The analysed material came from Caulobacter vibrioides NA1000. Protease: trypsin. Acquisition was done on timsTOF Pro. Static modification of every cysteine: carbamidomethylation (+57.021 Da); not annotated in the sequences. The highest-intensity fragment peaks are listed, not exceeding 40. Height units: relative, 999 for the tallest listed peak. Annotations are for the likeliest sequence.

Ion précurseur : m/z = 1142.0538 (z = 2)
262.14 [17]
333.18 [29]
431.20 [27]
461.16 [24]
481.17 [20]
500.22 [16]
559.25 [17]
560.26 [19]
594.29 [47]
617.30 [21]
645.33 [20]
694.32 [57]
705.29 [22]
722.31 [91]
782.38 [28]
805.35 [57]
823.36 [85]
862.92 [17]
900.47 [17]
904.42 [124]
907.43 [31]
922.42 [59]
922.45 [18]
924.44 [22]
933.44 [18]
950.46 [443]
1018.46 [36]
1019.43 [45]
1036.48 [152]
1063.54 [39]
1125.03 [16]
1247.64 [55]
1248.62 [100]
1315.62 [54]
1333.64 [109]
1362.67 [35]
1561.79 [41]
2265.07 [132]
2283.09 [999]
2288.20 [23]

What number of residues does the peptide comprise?
The peptide is 21 residues long.

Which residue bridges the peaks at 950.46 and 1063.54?
The spacing comes out at 113.08. That corresponds to leucine or isoleucine (L/I), residue mass 113.08.

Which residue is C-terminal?
Lysine, i.e. K.

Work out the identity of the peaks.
[(262.14, "y2"), (333.18, "y3"), (431.20, "b4"), (559.25, "b5"), (594.29, "y5"), (694.32, "a6"), (705.29, "b6-NH3"), (722.31, "b6"), (782.38, "y7"), (805.35, "b7-H2O"), (823.36, "b7"), (862.92, "y16++"), (904.42, "b8-H2O"), (922.42, "b8"), (933.44, "y9-NH3"), (950.46, "y9"), (1018.46, "b9-H2O"), (1019.43, "b9-NH3"), (1036.48, "b9"), (1063.54, "y10"), (1247.64, "y12"), (1315.62, "b12-H2O"), (1333.64, "b12"), (1561.79, "y15"), (2283.09, "p")]

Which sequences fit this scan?
GEMLQYTVNPSIPASTFNADK
Estimated confidence: 99%

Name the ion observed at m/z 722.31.
m/z 722.31 corresponds to b6, i.e. the first 6 residues (GEMLQY), charge 1+.

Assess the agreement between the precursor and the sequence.
The calculated m/z comes out at 1142.0517, for an error of +1.8 ppm.